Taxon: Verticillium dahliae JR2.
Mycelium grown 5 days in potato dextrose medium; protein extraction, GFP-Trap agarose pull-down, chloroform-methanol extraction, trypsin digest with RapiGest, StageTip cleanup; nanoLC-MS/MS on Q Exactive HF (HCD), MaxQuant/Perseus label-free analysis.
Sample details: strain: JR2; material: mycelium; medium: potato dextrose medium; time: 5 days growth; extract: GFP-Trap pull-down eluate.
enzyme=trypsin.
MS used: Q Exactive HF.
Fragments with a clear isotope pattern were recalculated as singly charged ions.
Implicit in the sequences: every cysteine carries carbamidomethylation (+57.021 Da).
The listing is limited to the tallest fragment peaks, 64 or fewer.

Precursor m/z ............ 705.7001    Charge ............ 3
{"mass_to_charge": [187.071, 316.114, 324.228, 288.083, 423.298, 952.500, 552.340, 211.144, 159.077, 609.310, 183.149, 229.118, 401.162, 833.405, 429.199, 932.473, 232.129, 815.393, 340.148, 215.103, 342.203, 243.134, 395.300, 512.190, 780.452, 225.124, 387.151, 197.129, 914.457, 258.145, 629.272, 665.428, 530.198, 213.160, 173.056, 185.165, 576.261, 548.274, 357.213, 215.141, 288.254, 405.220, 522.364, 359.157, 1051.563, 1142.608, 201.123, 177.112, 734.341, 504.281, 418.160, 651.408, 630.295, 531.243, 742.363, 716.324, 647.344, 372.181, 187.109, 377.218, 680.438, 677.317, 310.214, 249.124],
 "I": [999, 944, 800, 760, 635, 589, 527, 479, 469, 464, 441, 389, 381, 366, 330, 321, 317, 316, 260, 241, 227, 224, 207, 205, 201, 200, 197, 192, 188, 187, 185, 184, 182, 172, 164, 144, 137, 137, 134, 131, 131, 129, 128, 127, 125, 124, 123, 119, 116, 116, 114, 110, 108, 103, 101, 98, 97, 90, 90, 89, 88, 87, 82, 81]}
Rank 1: GEELFTGVVPILVELDGDVN - 99%
PTMs: none
Molecular formula: C95H151N21O33
Matched intensity: 55%
Cleavages seen: 10 of 19
From protein: Green fluorescent protein (GFP, P42212)
Protein positions: 4-23
Organism: Aequorea victoria
Measured neutral mass: 2114.078 Da
Peptide ends: one end was not made by the enzyme
Order not fixed by the main ion series: G1-E2, P10-I11, L12-D18, V19-N20
Fragment ions:
159.077	a2+
187.071	b2+
215.103	y2-NH3+
232.129	y2+
258.145	int. TGV
288.083	int. DGD
310.214	int. VPI
316.114	b3+
324.228	int. PIL
342.203	int. LVE
357.213	int. TGVV
387.151	y4-NH3+
423.298	int. VPIL
429.199	b4+
548.274	a5+
552.340	int. PILVE
576.261	b5+
665.428	int. PILVEL
677.317	b6+
716.324	b7-H2O+
734.341	b7+
815.393	b8-H2O+
833.405	b8+
914.457	b9-H2O+
932.473	b9+
1142.608	b11+